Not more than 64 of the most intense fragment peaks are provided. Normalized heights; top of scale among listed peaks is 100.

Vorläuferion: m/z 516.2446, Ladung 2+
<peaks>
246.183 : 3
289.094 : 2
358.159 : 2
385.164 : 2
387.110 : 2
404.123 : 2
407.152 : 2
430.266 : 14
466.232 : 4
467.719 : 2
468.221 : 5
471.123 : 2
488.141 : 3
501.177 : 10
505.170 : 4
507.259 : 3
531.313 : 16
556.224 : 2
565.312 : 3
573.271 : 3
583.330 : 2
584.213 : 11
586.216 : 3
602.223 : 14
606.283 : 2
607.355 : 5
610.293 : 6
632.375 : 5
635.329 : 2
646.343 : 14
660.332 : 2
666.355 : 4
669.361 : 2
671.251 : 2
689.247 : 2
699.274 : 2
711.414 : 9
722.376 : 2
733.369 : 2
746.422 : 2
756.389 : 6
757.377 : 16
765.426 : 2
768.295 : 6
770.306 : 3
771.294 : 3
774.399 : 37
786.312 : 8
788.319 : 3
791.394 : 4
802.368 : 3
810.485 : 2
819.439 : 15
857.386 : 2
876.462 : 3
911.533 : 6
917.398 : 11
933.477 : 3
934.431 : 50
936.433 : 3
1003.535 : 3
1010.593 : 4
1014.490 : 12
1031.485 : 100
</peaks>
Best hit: PC(+57.02)QDTPSVK (99%)
PTMs: carbamidomethylation on C2; Elemental formula: C42H70N12O16S; Cleavages seen: 7 of 8; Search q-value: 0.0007; Species: Mus musculus; Residues whose order the peaks leave open: V8-K9
Identified fragments: 246.183 y2 | 358.159 a3 | 404.123 internal-C(+57.02)QD | 430.266 y4 | 467.719 y8^2 | 501.177 b4 | 505.170 internal-C(+57.02)QDT | 531.313 y5 | 584.213 b5-18 | 602.223 b5 | 646.343 y6 | 699.274 b6 | 756.389 y7-18 | 757.377 y7-17 | 768.295 b7-18 | 774.399 y7 | 786.312 b7 | 917.398 y8-17 | 934.431 y8 | 1031.485 p

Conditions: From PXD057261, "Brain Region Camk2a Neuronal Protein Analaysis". The biological material was derived from Mus musculus. Experimental condition: extract: BONCAT-labelled protein enrichment (DBCO beads). Peptides were produced with trypsin as the protease. Spectra from timsTOF Pro.